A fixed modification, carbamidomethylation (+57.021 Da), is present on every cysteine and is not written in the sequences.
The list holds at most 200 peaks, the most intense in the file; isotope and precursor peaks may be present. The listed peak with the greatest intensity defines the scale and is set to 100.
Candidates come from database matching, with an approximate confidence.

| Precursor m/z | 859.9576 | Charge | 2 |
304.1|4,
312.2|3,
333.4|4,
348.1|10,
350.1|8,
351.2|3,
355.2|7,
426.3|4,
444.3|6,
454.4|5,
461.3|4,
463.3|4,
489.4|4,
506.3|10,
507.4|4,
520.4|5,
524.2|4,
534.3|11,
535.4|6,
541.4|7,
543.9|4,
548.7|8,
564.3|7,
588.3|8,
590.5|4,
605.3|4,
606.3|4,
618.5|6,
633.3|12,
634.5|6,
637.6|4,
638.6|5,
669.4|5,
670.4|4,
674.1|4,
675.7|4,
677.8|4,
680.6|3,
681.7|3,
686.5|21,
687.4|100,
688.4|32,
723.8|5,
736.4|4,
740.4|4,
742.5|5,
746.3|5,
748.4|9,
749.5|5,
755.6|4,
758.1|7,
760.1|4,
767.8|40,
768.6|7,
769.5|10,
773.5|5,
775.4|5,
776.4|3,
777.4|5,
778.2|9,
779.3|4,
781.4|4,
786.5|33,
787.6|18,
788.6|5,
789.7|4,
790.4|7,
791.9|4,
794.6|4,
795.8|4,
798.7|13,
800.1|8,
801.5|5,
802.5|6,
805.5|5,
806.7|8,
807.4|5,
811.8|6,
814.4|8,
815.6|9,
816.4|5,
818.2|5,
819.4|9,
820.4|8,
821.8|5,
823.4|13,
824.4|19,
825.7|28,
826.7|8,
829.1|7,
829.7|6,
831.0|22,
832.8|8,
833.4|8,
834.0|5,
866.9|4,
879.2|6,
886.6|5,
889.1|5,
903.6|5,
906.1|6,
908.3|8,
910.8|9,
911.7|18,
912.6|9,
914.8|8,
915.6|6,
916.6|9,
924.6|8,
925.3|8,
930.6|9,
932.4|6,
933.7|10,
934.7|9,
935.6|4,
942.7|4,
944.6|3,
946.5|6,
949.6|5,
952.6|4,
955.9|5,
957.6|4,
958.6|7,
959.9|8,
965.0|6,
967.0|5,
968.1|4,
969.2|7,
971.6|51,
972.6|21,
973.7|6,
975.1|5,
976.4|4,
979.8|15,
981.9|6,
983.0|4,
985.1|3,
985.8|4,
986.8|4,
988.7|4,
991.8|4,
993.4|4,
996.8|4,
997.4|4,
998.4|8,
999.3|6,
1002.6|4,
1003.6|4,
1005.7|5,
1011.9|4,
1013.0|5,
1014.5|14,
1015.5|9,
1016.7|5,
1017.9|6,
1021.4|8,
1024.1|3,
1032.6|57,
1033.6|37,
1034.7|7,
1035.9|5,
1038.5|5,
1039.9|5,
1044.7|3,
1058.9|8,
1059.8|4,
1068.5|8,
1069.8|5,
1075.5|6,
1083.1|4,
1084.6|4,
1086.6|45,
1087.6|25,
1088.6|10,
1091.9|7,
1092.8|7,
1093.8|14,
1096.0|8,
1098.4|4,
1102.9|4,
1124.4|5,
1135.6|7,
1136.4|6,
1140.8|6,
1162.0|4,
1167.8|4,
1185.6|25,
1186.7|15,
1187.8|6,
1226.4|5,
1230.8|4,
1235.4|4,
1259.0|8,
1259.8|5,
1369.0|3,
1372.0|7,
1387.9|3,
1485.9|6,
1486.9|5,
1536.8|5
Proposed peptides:
* ALYWVDGKVPEQVSK	0.99
Modified residues: none
Calculated monoisotopic mass: 1717.9039 Da
Matched intensity: 40%
Protein: Apolipoprotein B (APOB, A0A8V0XV56)
Position in protein: 710-724
Taxon: Gallus gallus
Observed mass: 1717.901 Da
Order not shown by the fragments: G7-K8, P10-E11, Q12-V13, S14-K15
Annotation: 687.4 is y6, 1032.6 is b9, 971.6 is y9, 1086.6 is y10, 767.8 is y13²⁺, 1033.6 is b9 isotope, 786.5 is y7, 688.4 is y6 isotope, 1087.6 is y10 isotope, 1185.6 is y11, 972.6 is y9 isotope, 686.5 is y12²⁺, 824.4 is y14²⁺, 787.6 is y7 isotope, 1186.7 is y11 isotope, 1014.5 is b9-H2O, 633.3 is b5, 534.3 is b4, 506.3 is a4, 348.1 is b3, 769.5 is y7-NH3, 748.4 is b6, 815.6 is y14-H2O²⁺, 1068.5 is y10-H2O, 1485.9 is b13, 634.5 is b5 isotope, 444.3 is y4-NH3, 749.5 is b6 isotope, 1486.9 is b13 isotope, 461.3 is y4

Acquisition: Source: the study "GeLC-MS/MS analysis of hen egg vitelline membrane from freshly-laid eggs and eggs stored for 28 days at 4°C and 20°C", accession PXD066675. This sample is of Gallus gallus origin. Conditions of this sample: strain: Lohmann Tradition laying hens; material: egg vitelline membrane; time: 0 days (freshly laid); treatment: none (freshly laid). The peptides come from proteins digested with trypsin. The mass spectrometer used for acquisition was LTQ Orbitrap Velos. Fragment masses are of low resolution, good to about 0.5 m/z.